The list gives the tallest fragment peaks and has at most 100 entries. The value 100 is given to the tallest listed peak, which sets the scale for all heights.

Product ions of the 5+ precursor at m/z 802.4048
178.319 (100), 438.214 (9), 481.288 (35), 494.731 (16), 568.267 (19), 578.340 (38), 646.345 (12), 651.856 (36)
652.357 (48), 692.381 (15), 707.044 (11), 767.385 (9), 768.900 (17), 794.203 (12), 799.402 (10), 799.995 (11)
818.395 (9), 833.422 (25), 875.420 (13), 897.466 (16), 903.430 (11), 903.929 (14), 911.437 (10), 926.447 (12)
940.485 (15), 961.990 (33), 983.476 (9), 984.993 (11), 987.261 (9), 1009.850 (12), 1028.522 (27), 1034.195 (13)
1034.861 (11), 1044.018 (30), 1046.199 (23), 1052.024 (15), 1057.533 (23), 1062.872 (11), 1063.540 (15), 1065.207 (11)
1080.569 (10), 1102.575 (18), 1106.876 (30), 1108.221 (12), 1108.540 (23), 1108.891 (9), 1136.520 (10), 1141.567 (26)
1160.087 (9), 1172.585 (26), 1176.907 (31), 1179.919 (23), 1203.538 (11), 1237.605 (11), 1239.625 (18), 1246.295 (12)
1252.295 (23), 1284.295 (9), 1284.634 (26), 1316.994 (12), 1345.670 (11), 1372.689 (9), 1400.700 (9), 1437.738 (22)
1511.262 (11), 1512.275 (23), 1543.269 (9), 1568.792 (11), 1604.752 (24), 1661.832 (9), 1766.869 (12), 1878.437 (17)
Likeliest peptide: HTKPNPM(ox)SGVQGGIVEKEAPLDASNVAIFNGETNKADR 99%
Error: +1.7 ppm
Explained intensity: 43%
Bonds covered: 18 of 37
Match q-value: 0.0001
Neutral mass: 4006.988 Da
Residues whose order the peaks leave open: H1-P4, N5-P6, V10-I14, A19-L21, A23-V26, N30-T33, N34-D37
Identified fragments: 481.288 = c4+; 494.731 = z9++; 568.267 = z10++; 692.381 = c6+; 768.900 = c15++; 818.395 = z7+H+; 875.420 = z8+H+; 897.466 = c17++; 903.430 = z17++; 903.929 = z17++ isotope; 911.437 = y17++; 926.447 = c8+; 961.990 = c18++; 983.476 = c9+; 1028.522 = z30+++; 1044.018 = z20++; 1052.024 = y20++; 1057.533 = z31+++; 1062.872 = y31+++; 1102.575 = c21++; 1108.540 = z21++; 1141.567 = c33+++; 1160.087 = c22++; 1172.585 = z22++; 1176.907 = z34+++; 1284.295 = c37+++; 1284.634 = c37+++ isotope; 1345.670 = c26++; 1372.689 = b27++; 1437.738 = c14+; 1511.262 = c29++

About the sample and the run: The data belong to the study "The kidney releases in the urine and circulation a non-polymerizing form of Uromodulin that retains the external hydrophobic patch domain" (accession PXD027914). Sample details: organism: Homo sapiens; method: Orbitrap Fusion Lumos, trypsin digest, EThcD. Proteolysis: trypsin. Fragmentation method: EThcD.